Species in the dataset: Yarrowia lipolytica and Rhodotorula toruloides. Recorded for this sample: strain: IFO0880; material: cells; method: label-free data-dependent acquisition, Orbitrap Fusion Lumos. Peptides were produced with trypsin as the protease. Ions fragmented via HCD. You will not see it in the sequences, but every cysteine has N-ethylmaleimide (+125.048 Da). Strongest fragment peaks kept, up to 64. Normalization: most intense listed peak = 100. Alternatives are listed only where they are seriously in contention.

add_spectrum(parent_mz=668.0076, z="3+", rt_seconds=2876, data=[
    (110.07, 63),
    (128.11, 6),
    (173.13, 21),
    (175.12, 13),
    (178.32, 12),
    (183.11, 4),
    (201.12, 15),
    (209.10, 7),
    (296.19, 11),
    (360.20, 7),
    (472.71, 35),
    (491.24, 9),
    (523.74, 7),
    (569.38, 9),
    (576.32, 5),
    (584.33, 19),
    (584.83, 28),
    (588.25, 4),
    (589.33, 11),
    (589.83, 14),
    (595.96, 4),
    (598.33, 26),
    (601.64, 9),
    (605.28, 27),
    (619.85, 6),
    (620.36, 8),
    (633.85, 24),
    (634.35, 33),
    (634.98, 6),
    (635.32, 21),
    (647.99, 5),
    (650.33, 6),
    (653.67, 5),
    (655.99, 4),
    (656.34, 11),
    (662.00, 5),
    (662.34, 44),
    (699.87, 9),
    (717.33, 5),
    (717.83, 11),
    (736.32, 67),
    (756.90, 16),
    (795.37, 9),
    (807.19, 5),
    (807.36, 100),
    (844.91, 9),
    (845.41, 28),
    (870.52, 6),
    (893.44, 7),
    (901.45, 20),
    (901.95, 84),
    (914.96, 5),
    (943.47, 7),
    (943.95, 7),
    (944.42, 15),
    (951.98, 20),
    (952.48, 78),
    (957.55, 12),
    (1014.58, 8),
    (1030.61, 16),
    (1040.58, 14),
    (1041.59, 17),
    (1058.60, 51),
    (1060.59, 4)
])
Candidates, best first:
1. VTLVRPGFSTHAMNMGQR - 0.99
Backbone bonds with an ion: 14 of 17
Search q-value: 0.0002
Residues the ladder does not order: P6-F8, G16-Q17
Interpreted peaks: immonium H at 110.07, a2 at 173.13, y1 at 175.12, b2-H2O at 183.11, b2 at 201.12, internal HA at 209.10, b3-H2O at 296.19, y3 at 360.20, y8 2+ at 472.71, y4 at 491.24, b5 at 569.38, y5-NH3 at 588.25, b11-H2O 2+ at 589.33, b11-H2O 2+ isotope at 589.83, b11 2+ at 598.33, y5 at 605.28, b12 2+ at 633.85, b12 2+ isotope at 634.35, y17 3+ at 634.98, precursor-H2O 3+ at 662.00, precursor-NH3 3+ at 662.34, y6 at 736.32, y14 2+ at 795.37, y7 at 807.36, y15 2+ at 844.91, b8 at 870.52, y16 2+ at 901.45, y8 at 944.42, y17 2+ at 951.98, b9 at 957.55, a10 at 1030.61, b10-H2O at 1040.58, b10-H2O isotope at 1041.59, b10 at 1058.60